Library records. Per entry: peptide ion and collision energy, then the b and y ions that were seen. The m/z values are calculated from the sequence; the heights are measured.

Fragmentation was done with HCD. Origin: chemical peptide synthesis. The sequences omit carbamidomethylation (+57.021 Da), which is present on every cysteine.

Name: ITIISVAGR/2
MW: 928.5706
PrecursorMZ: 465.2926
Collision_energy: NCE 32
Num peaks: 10
175.119 230 y1
215.139 350 b2
232.140 30 y2
303.178 100 y3
328.223 30 b3
402.246 140 y4
489.278 979 y5
602.362 999 y6
715.446 829 y7
816.494 390 y8

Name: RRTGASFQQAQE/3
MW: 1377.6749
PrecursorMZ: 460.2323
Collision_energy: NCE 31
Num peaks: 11
148.060 290 y1
276.119 70 y2
315.178 40 b6^2+
347.156 10 y3
388.712 330 b7^2+
452.741 679 b8^2+
516.770 999 b9^2+
552.289 509 b10^2+
616.318 290 b11^2+
776.416 10 b7
904.475 10 b8

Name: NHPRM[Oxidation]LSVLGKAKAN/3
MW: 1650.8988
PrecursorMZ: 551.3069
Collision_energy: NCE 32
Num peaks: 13
133.061 458 y1
204.098 62 y2
252.109 749 b2
351.219 104 y7^2+
383.195 83 b6^2+
403.230 83 y4
426.711 270 b7^2+
476.245 208 b8^2+
531.325 62 y5
588.346 312 y6
700.906 999 y13^2+
852.414 62 b7
951.483 104 b8

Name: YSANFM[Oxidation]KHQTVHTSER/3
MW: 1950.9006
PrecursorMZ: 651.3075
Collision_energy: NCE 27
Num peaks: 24
175.119 154 y1
251.103 403 b2
315.154 173 y5^2+
436.183 96 b4
479.241 135 y8^2+
492.241 269 y4
547.771 230 y9^2+
562.253 192 b9^2+
611.818 173 y10^2+
612.777 154 b10^2+
629.300 557 y5
662.311 211 b11^2+
685.336 269 y11^2+
728.369 230 y6
730.841 58 b12^2+
758.870 423 y12^2+
815.891 538 y13^2+
829.416 269 y7
851.410 999 y14^2+
858.381 77 b7
894.926 634 y15^2+
957.475 135 y8
995.440 58 b8
1094.534 115 y9

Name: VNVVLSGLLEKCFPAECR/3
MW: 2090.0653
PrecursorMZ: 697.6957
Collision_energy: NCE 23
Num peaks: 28
214.119 649 b2
313.187 460 b3
316.645 110 y5^2+
335.150 30 y2
390.179 20 y6^2+
412.255 160 b4
525.340 70 b5
534.242 30 y8^2+
535.229 20 y4
576.853 10 b11^2+
598.763 30 y9^2+
612.372 30 b6
632.282 360 y5
655.305 60 y10^2+
656.868 40 b12^2+
711.847 30 y11^2+
730.403 40 b13^2+
740.358 210 y12^2+
779.350 40 y6
782.477 20 b8
783.874 529 y13^2+
840.416 999 y14^2+
889.950 989 y15^2+
939.484 659 y16^2+
996.506 170 y17^2+
1024.604 10 b10
1312.729 20 b12
1459.798 20 b13